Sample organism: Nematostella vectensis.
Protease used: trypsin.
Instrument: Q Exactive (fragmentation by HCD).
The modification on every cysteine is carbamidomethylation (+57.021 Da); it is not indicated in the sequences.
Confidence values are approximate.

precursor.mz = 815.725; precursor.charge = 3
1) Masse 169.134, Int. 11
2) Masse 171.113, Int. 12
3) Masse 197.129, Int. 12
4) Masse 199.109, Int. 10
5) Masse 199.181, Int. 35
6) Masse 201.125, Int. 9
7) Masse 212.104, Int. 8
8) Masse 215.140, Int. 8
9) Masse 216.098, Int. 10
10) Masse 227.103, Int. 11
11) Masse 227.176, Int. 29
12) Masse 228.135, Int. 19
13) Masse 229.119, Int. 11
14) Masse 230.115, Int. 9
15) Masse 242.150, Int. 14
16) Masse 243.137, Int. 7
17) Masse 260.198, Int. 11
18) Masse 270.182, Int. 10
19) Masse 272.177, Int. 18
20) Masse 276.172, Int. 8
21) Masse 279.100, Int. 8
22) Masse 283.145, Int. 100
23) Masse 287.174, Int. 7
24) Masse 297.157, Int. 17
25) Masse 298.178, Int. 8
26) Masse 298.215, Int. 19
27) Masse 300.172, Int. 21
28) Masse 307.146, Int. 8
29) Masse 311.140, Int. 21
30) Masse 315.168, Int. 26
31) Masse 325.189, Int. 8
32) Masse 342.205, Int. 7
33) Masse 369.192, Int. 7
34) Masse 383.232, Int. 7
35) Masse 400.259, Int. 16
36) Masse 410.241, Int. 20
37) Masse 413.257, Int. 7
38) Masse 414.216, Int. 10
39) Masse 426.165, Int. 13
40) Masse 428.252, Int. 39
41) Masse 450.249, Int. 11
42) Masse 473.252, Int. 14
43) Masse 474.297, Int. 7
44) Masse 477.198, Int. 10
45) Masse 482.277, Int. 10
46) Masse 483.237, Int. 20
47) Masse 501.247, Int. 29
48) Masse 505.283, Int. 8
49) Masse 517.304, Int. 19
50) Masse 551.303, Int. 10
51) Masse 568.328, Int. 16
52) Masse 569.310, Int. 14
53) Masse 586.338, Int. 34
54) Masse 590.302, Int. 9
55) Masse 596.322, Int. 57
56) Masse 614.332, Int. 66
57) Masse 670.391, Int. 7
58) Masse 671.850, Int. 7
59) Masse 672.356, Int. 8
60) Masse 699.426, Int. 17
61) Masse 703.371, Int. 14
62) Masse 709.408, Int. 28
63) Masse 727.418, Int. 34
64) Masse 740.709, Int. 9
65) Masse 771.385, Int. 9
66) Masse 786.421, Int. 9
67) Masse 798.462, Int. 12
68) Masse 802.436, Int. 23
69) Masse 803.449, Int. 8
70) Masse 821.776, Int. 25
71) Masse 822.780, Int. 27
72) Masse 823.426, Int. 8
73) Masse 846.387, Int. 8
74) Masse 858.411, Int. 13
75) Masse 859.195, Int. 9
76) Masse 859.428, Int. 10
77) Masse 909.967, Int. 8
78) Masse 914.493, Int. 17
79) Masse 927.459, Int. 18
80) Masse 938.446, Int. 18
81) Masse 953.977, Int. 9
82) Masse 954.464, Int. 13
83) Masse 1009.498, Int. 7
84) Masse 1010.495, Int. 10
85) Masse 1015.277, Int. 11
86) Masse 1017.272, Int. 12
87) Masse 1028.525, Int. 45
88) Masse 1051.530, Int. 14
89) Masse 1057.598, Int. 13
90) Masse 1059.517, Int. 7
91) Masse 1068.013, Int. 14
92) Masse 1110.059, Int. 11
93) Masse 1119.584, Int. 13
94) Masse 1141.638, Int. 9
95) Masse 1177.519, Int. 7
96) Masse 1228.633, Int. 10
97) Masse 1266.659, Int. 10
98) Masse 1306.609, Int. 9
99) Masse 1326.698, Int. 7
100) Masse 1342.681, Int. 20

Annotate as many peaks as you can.
- y_2 +LK, 260.20
- y_4 +MN, 505.28
- y_6 +HE, 771.39
- y_7 +S, 858.41
- y_9 +GL, 1028.53
- y_11 +SI, 1228.63
- y_12 +N, 1342.68
- y_12(2+), 671.85
- y_15(2+) +DFI, 859.43
- y_16(2+) +T, 909.97
- y_18(2+) +SN, 1010.50
- y_19(2+) +D, 1068.01
- b_2 +FY, 311.14
- b_3 +D, 426.17
- y_8-NH3, 954.46
- a_2, 283.15
- int INS-H2O, 297.16
- int INS, 315.17
- int INSI, 428.25
- y_12(2+) iso1, 672.36

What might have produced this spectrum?
FYDSNTDFINSIGLSHEMNLK
Assignment confidence: confident